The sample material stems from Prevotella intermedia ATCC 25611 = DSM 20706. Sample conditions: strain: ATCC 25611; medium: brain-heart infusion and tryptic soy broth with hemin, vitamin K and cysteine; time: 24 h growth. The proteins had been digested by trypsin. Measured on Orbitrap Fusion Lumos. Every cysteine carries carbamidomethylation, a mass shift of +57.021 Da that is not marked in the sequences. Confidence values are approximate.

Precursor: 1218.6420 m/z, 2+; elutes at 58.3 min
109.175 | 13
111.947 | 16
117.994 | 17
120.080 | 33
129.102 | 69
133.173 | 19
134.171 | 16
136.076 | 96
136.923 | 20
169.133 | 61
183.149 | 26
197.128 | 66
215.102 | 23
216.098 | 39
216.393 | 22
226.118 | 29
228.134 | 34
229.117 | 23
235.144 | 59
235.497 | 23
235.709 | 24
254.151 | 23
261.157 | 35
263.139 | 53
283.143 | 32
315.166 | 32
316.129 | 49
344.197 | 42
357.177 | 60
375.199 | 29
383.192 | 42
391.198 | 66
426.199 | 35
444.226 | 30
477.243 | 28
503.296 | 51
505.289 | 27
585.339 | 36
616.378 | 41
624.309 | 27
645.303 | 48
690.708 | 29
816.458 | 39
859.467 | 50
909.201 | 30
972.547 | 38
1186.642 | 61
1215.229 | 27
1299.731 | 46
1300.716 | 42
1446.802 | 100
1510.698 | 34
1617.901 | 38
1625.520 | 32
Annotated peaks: {"261.16": "y2 +NK", "375.20": "y3 +N", "503.30": "y4 +K", "616.38": "y5 +L", "859.47": "y7 +NE", "972.55": "y8 +I", "1186.64": "y10 +DV", "1299.73": "y11 +I", "1446.80": "y12 +F", "263.14": "b2 +YV", "391.20": "b3 +Q", "129.10": "y1-H2O", "235.14": "a2", "315.17": "VQS internal", "357.18": "INE internal", "120.08": "F immonium", "136.08": "Y immonium"}
Possible peptides:
1) YVQSNLDGIFIDVINELKNNK (0.99)
Mods: none
Elemental formula: C109H174N28O35
Theoretical neutral mass: 2435.2696 Da
Share of listed intensity explained: 44%
Backbone bonds with an ion: 11 of 20
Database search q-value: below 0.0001
From protein: 4Fe-4S dicluster domain-containing protein (D2S45_09970, A0A3R7WGH1)
Location: 137-157
Neutral mass: 2435.269 Da